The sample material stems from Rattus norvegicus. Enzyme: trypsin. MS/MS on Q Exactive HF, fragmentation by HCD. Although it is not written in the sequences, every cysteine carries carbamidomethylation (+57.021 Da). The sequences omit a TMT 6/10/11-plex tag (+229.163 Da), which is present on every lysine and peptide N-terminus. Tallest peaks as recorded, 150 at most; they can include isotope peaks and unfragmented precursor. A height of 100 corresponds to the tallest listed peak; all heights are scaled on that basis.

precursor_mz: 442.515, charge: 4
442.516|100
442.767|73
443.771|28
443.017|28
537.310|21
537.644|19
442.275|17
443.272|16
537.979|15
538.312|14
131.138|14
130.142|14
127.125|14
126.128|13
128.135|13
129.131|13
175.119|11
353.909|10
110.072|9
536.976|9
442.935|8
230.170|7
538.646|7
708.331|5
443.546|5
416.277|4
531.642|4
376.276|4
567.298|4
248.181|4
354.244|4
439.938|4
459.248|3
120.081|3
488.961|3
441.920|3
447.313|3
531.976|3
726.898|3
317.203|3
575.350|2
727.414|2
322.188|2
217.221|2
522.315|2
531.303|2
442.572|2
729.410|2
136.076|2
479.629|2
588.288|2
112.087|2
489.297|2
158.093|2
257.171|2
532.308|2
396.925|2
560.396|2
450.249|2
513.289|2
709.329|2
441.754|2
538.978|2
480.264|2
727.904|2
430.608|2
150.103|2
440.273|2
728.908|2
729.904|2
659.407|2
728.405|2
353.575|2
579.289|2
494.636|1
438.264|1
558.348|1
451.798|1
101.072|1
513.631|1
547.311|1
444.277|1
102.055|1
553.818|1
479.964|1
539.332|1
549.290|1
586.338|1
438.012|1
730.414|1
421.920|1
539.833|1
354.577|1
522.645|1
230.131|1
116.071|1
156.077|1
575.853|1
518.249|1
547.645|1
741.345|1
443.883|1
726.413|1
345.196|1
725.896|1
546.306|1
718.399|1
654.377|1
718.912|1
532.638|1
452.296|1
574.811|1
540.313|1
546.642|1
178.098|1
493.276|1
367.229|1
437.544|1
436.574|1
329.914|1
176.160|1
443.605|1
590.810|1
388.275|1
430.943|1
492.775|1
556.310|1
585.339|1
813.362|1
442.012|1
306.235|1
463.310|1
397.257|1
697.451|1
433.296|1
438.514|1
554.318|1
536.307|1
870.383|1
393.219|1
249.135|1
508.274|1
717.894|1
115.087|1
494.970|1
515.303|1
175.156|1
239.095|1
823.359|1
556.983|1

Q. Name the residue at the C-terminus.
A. R, arginine.

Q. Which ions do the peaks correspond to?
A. y1 +R at 175.119, y3 +FQ at 450.249, y4 +E at 579.289, y5 +E at 708.331, y6 +D at 823.359, y7²⁺ +K at 590.810, b3³⁺ +KKD at 353.909, b4³⁺ +E at 396.925, b5²⁺ +E at 659.407, b5³⁺ at 439.938, b6³⁺ +F at 488.961, b7³⁺ +Q at 531.642, y1-NH3 at 158.093, precursor-H2O⁴⁺ at 438.012, precursor⁴⁺ at 442.516, imm. Q at 101.072, imm. E at 102.055, imm. R-NH3 at 112.087, imm. F at 120.081, intact tag at 230.170, reporter ion at 126.128, reporter ion at 127.125, reporter ion at 128.135, reporter ion at 129.131, reporter ion at 130.142, reporter ion at 131.138, b3³⁺ iso1 at 354.244, b3³⁺ iso2 at 354.577, b4³⁺ iso1 at 397.257, precursor-H2O⁴⁺ iso1 at 438.264, precursor-H2O⁴⁺ iso2 at 438.514, b5³⁺ iso1 at 440.273, precursor⁴⁺ iso1 at 442.767, precursor⁴⁺ iso2 at 443.017, b6³⁺ iso1 at 489.297, b7³⁺ iso1 at 531.976, b7³⁺ iso2 at 532.308, b7³⁺ iso3 at 532.638, y5 iso1 at 709.329

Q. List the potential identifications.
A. KKDEEFQR
Reliability: 99%

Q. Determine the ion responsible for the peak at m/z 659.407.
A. The peak at m/z 659.407 belongs to b5²⁺, i.e. the first 5 residues (KKDEE), charge 2+.